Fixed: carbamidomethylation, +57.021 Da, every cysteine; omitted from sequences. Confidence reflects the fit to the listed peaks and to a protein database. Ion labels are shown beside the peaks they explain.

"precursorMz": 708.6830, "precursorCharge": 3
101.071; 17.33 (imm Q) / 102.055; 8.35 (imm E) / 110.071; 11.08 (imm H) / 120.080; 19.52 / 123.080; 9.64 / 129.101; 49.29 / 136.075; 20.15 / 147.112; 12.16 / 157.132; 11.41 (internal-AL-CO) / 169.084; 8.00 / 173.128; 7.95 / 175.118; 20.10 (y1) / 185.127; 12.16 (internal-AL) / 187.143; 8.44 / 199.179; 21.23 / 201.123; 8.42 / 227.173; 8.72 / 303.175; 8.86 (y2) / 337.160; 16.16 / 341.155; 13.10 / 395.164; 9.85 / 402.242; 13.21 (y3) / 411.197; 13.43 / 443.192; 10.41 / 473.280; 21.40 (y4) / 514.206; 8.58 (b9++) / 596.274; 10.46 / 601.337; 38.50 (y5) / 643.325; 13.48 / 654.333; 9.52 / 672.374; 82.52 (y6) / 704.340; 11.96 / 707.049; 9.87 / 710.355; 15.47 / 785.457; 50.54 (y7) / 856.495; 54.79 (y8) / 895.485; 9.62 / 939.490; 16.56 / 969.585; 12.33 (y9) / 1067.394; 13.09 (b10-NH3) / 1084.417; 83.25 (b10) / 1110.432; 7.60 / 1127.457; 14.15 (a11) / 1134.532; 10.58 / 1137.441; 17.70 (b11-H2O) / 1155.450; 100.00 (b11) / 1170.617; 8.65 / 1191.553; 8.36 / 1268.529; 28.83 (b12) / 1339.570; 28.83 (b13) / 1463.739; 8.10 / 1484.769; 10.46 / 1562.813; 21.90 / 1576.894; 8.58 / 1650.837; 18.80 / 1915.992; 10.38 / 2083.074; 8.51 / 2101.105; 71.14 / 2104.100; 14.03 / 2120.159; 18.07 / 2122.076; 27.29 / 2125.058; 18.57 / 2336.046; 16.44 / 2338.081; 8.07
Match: CTHWAEGGQGALALAQAVQR
Match confidence: 0.99
Theoretical neutral mass: 2123.0331 Da | Bond coverage: 11 of 19 | Taxon: Mus musculus | Order not shown by the fragments: C1-Q9

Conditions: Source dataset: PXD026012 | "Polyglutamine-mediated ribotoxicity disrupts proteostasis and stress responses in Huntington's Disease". The study covers Homo sapiens and Mus musculus. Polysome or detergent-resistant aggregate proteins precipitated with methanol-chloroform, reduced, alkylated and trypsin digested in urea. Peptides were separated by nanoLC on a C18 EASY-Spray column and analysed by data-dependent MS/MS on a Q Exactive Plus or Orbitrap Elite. The sample: method: HCD, Orbitrap MS/MS peak list (MaxQuant). Proteolytic enzyme: trypsin. Note that fragments of known charge are reported as if singly charged.